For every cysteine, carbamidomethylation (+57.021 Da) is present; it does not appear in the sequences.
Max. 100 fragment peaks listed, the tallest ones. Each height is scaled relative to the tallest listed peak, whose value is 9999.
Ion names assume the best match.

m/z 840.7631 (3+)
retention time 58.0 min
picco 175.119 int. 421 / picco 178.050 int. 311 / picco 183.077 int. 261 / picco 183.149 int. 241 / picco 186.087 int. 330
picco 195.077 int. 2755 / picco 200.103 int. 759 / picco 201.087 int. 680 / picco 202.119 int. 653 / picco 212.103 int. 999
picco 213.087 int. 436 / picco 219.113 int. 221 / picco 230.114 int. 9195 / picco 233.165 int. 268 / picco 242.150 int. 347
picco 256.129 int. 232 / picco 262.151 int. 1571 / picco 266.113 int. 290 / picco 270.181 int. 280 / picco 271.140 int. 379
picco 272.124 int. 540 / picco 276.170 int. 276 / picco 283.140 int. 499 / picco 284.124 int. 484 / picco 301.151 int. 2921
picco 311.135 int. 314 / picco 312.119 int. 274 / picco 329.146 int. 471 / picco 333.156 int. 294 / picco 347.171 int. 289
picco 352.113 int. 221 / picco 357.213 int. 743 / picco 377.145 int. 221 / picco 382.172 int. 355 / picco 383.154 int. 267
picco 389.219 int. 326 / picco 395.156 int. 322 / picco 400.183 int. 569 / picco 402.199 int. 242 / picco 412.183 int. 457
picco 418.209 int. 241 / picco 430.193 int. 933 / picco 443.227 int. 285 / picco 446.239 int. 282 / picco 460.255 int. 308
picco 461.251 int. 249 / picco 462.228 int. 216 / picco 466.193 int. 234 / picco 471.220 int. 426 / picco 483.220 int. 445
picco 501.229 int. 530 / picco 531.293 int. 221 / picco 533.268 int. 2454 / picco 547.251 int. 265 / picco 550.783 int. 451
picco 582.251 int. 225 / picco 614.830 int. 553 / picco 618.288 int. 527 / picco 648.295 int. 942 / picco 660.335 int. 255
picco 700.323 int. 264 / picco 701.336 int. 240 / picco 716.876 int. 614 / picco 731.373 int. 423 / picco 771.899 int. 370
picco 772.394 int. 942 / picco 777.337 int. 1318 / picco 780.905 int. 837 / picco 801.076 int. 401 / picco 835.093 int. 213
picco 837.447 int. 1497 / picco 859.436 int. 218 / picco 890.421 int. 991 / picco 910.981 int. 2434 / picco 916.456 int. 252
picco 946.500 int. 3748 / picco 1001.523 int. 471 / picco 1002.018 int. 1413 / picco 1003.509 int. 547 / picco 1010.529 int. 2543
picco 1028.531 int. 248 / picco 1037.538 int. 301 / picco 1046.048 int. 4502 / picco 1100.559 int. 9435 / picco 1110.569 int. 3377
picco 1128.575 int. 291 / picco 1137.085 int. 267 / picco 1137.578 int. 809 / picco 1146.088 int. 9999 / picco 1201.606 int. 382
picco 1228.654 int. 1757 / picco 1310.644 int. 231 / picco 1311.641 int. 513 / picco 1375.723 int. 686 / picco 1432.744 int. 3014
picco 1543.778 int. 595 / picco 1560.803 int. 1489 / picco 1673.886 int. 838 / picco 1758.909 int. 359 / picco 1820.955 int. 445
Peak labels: 175.119 y1; 262.151 y2; 462.228 y4; 533.268 y5; 648.295 y6; 777.337 y7; 890.421 y8; 1003.509 y9; 1100.559 y10; 550.783 y10(2+); 1228.654 y11; 614.830 y11(2+); 1375.723 y12; 1432.744 y13; 716.876 y13(2+); 1560.803 y14; 780.905 y14(2+); 1673.886 y15; 837.447 y15(2+); 1820.955 y16; 910.981 y16(2+); 946.500 y17(2+); 1010.529 y18(2+); 1046.048 y19(2+); 1110.569 y20(2+); 1146.088 y21(2+); 230.114 b2; 301.151 b3; 430.193 b4; 501.229 b5; 700.323 b7; 1543.778 y14-NH3; 771.899 y14-H2O(2+); 772.394 y14-NH3(2+); 1001.523 y18-H2O(2+); 1002.018 y18-NH3(2+); 1037.538 y19-NH3(2+); 1137.085 y21-H2O(2+); 1137.578 y21-NH3(2+); 1201.606 y22-NH3(2+); 212.103 b2-H2O; 213.087 b2-NH3; 283.140 b3-H2O; 284.124 b3-NH3; 412.183 b4-H2O; 483.220 b5-H2O; 202.119 a2; 402.199 a4; 835.093 prec-NH3(3+); 183.077 internal AE-H2O; 186.087 internal QG; 200.103 internal QA; 201.087 internal AE; 219.113 internal AF; 242.150 internal LQ; 271.140 internal AQA; 272.124 internal AEA; 276.170 internal FK; 311.135 internal QAE-H2O; 329.146 internal QAE; 333.156 internal QGF; 347.171 internal QAF; 389.219 internal FLQ; 400.183 internal QAEA; 418.209 internal AQAF; 446.239 internal FLQG; 460.255 internal QAFL; 461.251 internal QGFK
Leading candidate: TQAEAQAFLQGFKPLIEDAAESR (99%)
Matched intensity: 88%; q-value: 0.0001; Protein match: Triosephosphate isomerase (tpiA, Q59994); Position in protein: 15-37; Species: Synechocystis sp.; Order not fixed by the main ion series: T1-Q2, A20-E21

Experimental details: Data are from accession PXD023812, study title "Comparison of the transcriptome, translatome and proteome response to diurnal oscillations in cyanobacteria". Material from Synechocystis sp. PCC 6803 substr. GT-I was analysed. Enzyme used for proteolysis: trypsin. Spectra were recorded on Q Exactive HF using HCD fragmentation.